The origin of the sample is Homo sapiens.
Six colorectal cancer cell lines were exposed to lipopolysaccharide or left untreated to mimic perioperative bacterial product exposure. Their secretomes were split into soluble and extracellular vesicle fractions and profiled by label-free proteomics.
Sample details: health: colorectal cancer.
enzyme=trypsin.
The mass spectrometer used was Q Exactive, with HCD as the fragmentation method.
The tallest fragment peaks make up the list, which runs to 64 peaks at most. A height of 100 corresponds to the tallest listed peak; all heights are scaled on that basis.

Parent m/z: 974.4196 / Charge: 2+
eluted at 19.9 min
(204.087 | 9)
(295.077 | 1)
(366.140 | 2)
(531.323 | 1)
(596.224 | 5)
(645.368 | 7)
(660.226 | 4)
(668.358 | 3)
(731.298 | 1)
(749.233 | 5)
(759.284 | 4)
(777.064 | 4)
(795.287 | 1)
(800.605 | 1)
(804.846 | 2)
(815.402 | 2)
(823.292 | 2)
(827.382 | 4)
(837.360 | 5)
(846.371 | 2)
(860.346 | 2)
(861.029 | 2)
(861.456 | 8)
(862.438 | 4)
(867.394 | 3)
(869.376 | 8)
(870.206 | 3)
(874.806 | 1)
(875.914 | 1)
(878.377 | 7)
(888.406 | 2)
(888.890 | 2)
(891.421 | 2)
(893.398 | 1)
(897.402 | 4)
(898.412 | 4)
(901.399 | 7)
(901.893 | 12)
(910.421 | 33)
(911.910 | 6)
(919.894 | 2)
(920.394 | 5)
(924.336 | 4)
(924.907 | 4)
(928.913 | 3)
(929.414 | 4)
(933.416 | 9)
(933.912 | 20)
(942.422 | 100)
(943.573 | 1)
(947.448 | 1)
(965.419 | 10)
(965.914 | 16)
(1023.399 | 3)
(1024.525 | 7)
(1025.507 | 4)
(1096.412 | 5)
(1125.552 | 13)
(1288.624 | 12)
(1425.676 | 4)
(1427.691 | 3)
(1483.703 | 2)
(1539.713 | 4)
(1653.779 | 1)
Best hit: M[+15.9949]M[+15.9949]NGGHYTYSENRVEK 0.99
Molecular formula: C80H122N24O29S2
Monoisotopic mass: 1946.8251 Da
Matched intensity: 51%
Cleavages seen: 9 of 15
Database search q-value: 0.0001
Order not fixed by the main ion series: S10-E11, R13-K16
Fragment annotation:
942.422 parent-CH4SO++
965.914 parent-NH3++
1125.552 y9
1288.624 y10
965.419 parent-H2O++
861.456 y7
645.368 y5
1024.525 y8
596.224 b6-CH4SO
759.284 b7-CH4SO
924.336 b8
660.226 b6
1425.676 y11
827.382 y14++
1539.713 y13
1023.399 b9-CH4SO
823.292 b7
795.287 a7
1653.779 y14
295.077 b2
531.323 y4